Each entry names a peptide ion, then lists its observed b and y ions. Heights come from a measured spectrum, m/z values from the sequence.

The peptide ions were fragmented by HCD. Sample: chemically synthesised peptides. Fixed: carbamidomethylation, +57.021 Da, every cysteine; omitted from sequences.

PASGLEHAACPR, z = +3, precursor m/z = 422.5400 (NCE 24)
(169.097; 16) b(2)
(175.119; 4) y(1)
(256.129; 3) b(3)
(272.172; 5) y(2)
(346.672; 24) b(7)^2+
(356.171; 18) y(6)^2+
(382.190; 9) b(8)^2+
(417.709; 8) b(9)^2+
(420.693; 4) y(7)^2+
(426.235; 2) b(5)
(432.202; 5) y(3)
(477.235; 4) y(8)^2+
(503.239; 22) y(4)
(505.745; 14) y(9)^2+
(549.261; 100) y(10)^2+
(555.277; 10) b(6)
(574.277; 24) y(5)
(584.780; 99) y(11)^2+
(711.336; 6) y(6)

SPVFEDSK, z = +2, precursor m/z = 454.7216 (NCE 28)
(147.113; 9) y(1)
(185.092; 42) b(2)
(234.145; 59) y(2)
(284.160; 22) b(3)
(313.145; 1) y(5)^2+
(349.172; 9) y(3)
(362.679; 6) y(6)^2+
(411.206; 100) y(7)^2+
(431.229; 6) b(4)
(478.214; 18) y(4)
(560.271; 3) b(5)
(625.283; 94) y(5)
(675.298; 15) b(6)
(724.351; 71) y(6)
(762.330; 1) b(7)
(821.404; 8) y(7)

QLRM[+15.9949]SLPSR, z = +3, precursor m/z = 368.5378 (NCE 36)
(175.119; 50) y(1)
(180.106; 10) y(3)^2+
(262.151; 40) y(2)
(359.204; 100) y(3)
(398.251; 4) b(3)
(472.288; 6) y(4)
(545.286; 1) b(4)
(559.320; 5) y(5)
(632.318; 4) b(5)

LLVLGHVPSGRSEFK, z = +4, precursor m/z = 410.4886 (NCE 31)
(147.113; 23) y(1)
(227.175; 21) b(2)
(294.181; 9) y(2)
(326.244; 4) b(3)
(381.868; 26) y(10)^3+
(400.876; 36) y(11)^3+
(438.570; 56) y(12)^3+
(454.235; 73) y(8)^2+
(471.593; 21) y(13)^3+
(503.769; 28) y(9)^2+
(509.288; 6) y(14)^3+
(572.299; 10) y(10)^2+
(600.810; 40) y(11)^2+
(657.352; 30) y(12)^2+
(706.886; 6) y(13)^2+
(810.410; 11) y(7)
(907.463; 100) y(8)
(1006.532; 14) y(9)

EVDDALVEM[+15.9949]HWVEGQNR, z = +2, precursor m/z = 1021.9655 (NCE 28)
(175.119; 26) y(1)
(289.162; 16) y(2)
(474.242; 91) y(4)
(530.209; 40) b(5)
(603.284; 93) y(5)
(643.293; 70) b(6)
(700.822; 22) y(11)^2+
(702.353; 79) y(6)
(742.362; 18) b(7)
(757.364; 25) y(12)^2+
(792.883; 77) y(13)^2+
(850.396; 66) y(14)^2+
(888.432; 78) y(7)
(907.910; 40) y(15)^2+
(957.444; 16) y(16)^2+
(1025.491; 91) y(8)
(1172.527; 24) y(9)
(1301.569; 100) y(10)
(1400.638; 40) y(11)

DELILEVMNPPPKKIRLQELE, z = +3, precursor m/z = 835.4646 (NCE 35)
(148.060; 6) y(1)
(245.077; 100) b(2)
(261.145; 2) y(2)
(358.161; 60) b(3)
(471.245; 11) b(4)
(584.329; 2) b(5)
(627.382; 5) y(10)^2+
(675.909; 20) y(11)^2+
(713.372; 1) b(6)
(724.435; 37) y(12)^2+
(781.457; 5) y(13)^2+
(787.431; 3) y(6)
(812.440; 1) b(7)
(846.977; 5) y(14)^2+
(896.511; 6) y(15)^2+
(900.515; 4) y(7)
(961.032; 10) y(16)^2+
(1017.574; 13) y(17)^2+
(1028.610; 3) y(8)
(1074.116; 3) y(18)^2+
(1253.758; 7) y(10)
(1350.810; 9) y(11)
(1447.863; 9) y(12)

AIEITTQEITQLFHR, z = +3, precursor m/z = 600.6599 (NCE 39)
(175.119; 61) y(1)
(185.128; 80) b(2)
(312.178; 35) y(2)
(314.171; 25) b(3)
(350.698; 2) y(5)^2+
(401.222; 6) y(6)^2+
(457.764; 4) y(7)^2+
(459.246; 48) y(3)
(522.285; 3) y(8)^2+
(572.330; 33) y(4)
(586.315; 6) y(9)^2+
(636.838; 8) y(10)^2+
(687.362; 10) y(11)^2+
(700.389; 38) y(5)
(757.409; 3) b(7)
(801.437; 100) y(6)
(808.426; 3) y(13)^2+
(914.521; 53) y(7)
(1043.563; 58) y(8)
(1171.622; 28) y(9)
(1272.670; 18) y(10)
(1373.717; 14) y(11)

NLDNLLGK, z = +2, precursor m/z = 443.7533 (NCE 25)
(147.113; 2) y(1)
(204.134; 22) y(2)
(228.134; 17) b(2)
(317.218; 10) y(3)
(330.190; 1) y(6)^2+
(343.161; 8) b(3)
(386.732; 6) y(7)^2+
(430.302; 3) y(4)
(457.204; 1) b(4)
(544.345; 14) y(5)
(570.288; 3) b(5)
(659.372; 100) y(6)
(683.372; 1) b(6)
(772.456; 11) y(7)

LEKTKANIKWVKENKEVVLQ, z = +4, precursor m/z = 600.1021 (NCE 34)
(147.076; 100) y(1)
(243.134; 36) b(2)
(260.160; 22) y(2)
(371.229; 6) b(3)
(449.771; 4) b(8)^2+
(472.277; 8) b(4)
(513.819; 15) b(9)^2+
(600.012; 31) y(15)^3+
(604.356; 11) b(15)^3+
(606.859; 17) b(10)^2+
(647.370; 21) b(16)^3+
(671.409; 22) b(6)
(680.393; 35) b(17)^3+
(713.416; 20) b(18)^3+
(785.452; 19) b(7)
(898.536; 16) b(8)
(1020.086; 8) b(17)^2+
(1069.620; 7) b(18)^2+

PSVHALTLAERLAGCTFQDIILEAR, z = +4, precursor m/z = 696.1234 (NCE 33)
(175.119; 23) y(1)
(185.092; 9) b(2)
(246.156; 33) y(2)
(375.199; 27) y(3)
(488.283; 76) y(4)
(492.257; 16) b(5)
(588.330; 13) b(11)^2+
(601.367; 100) y(5)
(605.341; 16) b(6)
(680.391; 22) b(13)^2+
(690.014; 17) b(19)^3+
(706.388; 12) b(7)
(708.902; 26) b(14)^2+
(714.451; 17) y(6)
(788.917; 35) b(15)^2+
(829.478; 74) y(7)
(839.441; 33) b(16)^2+
(912.975; 20) b(17)^2+
(957.536; 44) y(8)
(977.004; 16) b(18)^2+
(1034.518; 46) b(19)^2+
(1147.602; 12) b(21)^2+

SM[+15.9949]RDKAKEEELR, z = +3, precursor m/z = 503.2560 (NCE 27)
(175.119; 20) y(1)
(288.203; 75) y(2)
(353.171; 14) b(6)^2+
(402.217; 29) y(6)^2+
(417.219; 68) b(7)^2+
(437.735; 31) y(7)^2+
(481.740; 25) b(8)^2+
(501.783; 61) y(8)^2+
(506.203; 40) b(4)
(546.288; 51) y(4)
(610.782; 75) b(10)^2+
(634.298; 13) b(5)
(667.324; 17) b(11)^2+
(675.331; 100) y(5)
(705.335; 27) b(6)
(803.426; 23) y(6)

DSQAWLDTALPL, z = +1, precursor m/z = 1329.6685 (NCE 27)
(229.155; 35) y(2)
(402.162; 55) b(4)
(588.241; 56) b(5)
(701.325; 62) b(6)
(917.400; 39) b(8)
(988.437; 100) b(9)
(1101.521; 48) b(10)

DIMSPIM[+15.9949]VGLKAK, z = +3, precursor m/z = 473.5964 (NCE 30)
(147.113; 7) y(1)
(218.150; 7) y(2)
(229.118; 37) b(2)
(346.245; 5) y(3)
(360.159; 3) b(3)
(381.731; 1) y(7)^2+
(438.273; 5) y(8)^2+
(447.191; 1) b(4)
(459.329; 3) y(4)
(486.799; 100) y(9)^2+
(516.350; 16) y(5)
(530.315; 42) y(10)^2+
(595.835; 25) y(11)^2+
(615.419; 16) y(6)
(762.454; 24) y(7)
(875.538; 8) y(8)
(972.591; 15) y(9)
(1059.623; 3) y(10)

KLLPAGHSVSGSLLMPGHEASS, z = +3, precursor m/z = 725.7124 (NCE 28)
(106.050; 4) y(1)
(193.082; 5) y(2)
(242.186; 5) b(2)
(342.651; 9) y(7)^2+
(355.270; 23) b(3)
(359.224; 8) b(7)^2+
(402.740; 12) b(8)^2+
(408.171; 3) y(8)^2+
(452.274; 8) b(9)^2+
(495.790; 8) b(10)^2+
(524.301; 6) b(11)^2+
(530.221; 8) y(5)
(567.817; 32) b(12)^2+
(580.382; 5) b(6)
(587.242; 4) y(6)
(624.359; 45) b(13)^2+
(680.901; 38) b(14)^2+
(684.295; 100) y(7)
(717.441; 4) b(7)
(746.421; 15) b(15)^2+
(815.335; 37) y(8)
(903.541; 3) b(9)
(910.933; 17) y(19)^2+
(928.419; 16) y(9)
(956.509; 4) b(19)^2+
(967.475; 10) y(20)^2+
(992.028; 4) b(20)^2+
(1024.017; 4) y(21)^2+
(1041.503; 3) y(10)
(1134.627; 3) b(12)
(1272.589; 4) y(13)